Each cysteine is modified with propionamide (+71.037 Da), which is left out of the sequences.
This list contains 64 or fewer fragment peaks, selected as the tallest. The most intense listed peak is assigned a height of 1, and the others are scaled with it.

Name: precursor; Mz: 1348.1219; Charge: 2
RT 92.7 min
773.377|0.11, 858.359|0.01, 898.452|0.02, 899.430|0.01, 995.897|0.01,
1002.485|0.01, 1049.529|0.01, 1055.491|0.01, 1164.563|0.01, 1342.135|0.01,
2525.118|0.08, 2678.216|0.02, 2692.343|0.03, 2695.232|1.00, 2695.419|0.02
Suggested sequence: GLPSNNSLDFLDEEYEVPDLDGTR
Assignment confidence: 0.60
Precursor neutral mass: 2694.229 Da
Peak identities: y7 = 773.38, y15^2 = 899.43, y10 = 1164.56, y22 = 2525.12, precursor = 2695.23

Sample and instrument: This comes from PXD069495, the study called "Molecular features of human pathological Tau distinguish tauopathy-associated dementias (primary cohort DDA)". The sample material stems from Homo sapiens. The sample was digested using trypsin. The spectra were recorded on timsTOF Pro.